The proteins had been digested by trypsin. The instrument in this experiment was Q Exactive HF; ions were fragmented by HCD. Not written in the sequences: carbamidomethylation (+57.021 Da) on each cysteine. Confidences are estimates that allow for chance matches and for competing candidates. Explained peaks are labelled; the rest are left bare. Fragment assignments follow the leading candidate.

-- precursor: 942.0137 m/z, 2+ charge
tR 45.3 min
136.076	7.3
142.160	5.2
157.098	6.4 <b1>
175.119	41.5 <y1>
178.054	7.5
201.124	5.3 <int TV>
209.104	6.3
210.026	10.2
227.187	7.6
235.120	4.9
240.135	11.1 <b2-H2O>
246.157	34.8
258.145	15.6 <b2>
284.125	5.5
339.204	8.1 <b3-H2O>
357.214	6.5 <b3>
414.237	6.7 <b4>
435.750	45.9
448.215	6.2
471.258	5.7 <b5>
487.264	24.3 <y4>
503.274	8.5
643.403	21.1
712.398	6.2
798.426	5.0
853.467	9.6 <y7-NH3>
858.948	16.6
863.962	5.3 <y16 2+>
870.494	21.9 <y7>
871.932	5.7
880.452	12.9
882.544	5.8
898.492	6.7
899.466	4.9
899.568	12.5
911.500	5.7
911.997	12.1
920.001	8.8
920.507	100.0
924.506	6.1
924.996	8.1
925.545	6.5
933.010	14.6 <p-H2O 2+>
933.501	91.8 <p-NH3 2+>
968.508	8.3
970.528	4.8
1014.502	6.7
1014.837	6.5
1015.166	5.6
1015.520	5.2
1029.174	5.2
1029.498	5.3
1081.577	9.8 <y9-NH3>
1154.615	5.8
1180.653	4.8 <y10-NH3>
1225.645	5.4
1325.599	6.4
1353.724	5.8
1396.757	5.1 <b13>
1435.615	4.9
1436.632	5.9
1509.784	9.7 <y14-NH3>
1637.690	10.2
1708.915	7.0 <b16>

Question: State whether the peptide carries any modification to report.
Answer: Yes, list carbamylation on the N-terminus.

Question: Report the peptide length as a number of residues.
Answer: 17 residues in total.

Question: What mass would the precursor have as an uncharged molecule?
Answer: From (m/z − 1.00728) × 2 we get 1882.013 Da.

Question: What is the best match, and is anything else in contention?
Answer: [Carbamyl]-LTVGGSQVLDLNRPTNR - very likely, 90%

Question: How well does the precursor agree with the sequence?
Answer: Calculated m/z 942.0083 implies an error of +5.7 ppm.

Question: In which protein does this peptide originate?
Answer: Putative Pilus assembly protein CpaC (NITINOP_0824, A0A0S4KN73), residues 63 to 79.

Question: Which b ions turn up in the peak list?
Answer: b1, b2, b3, b4, b5, b13 and b16.